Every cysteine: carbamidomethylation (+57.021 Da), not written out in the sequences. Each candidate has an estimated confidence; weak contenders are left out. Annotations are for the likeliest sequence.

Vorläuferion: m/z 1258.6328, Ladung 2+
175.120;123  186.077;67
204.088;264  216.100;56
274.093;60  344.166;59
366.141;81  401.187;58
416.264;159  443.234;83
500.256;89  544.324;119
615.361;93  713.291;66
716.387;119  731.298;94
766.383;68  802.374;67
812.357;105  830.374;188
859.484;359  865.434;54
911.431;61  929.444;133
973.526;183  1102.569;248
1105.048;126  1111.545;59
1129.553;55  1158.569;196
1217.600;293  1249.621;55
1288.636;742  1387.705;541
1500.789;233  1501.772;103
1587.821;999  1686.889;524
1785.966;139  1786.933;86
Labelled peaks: y(1) +R at 175.12, y(4) +GAL at 416.26, y(5) +Q at 544.32, y(6) +A at 615.36, y(8) +PF at 859.48, y(9) +N at 973.53, y(10) +E at 1102.57, y(11) +D at 1217.60, y(12) +A at 1288.64, y(13) +V at 1387.71, y(14) +L at 1500.79, y(15) +S at 1587.82, y(16) +V at 1686.89, y(17) +V at 1785.97, b(9) at 830.37, b(10) +V at 929.44, b(12) +SL at 1129.55, b(8)-H2O at 713.29, b(10)-H2O at 911.43, b(12)-H2O at 1111.55, parent-H2O^2 at 1249.62, internal PM[Oxidation]V at 344.17, internal GPM[Oxidation]V at 401.19, internal PM[Oxidation]VV at 443.23
Suggested sequence: VSN[Deamidated]GAGPM[Oxidation]VVSLVADENPFAQGALR
Assignment confidence: medium
Close rivals: VSN[Deamidated]GAGP[Oxidation]MVVSLVADENPFAQGALR [very low]
Localization is not certain.
From protein: Gelsolin (GSN, Q28372); Location: 252-276; Observed mass: 2515.251 Da

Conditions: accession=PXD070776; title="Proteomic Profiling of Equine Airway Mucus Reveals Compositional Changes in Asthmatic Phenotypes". Taxon: Equus caballus. Alcian Blue precipitation of mucus from cell-free BALF, resolubilisation, dialysis, FASP with Lys-C/trypsin digestion, C18 StageTip desalting; nano-LC (PepMap C18, 50 cm) on Q Exactive HF, data-dependent top-15, label-free quantification. Conditions of this sample: material: airway mucus from bronchoalveolar lavage fluid; extract: Alcian Blue precipitated mucus pellet, FASP tryptic digest. The enzyme used for digestion was trypsin. The fragmentation method was HCD, and the measurements were made on Q Exactive HF.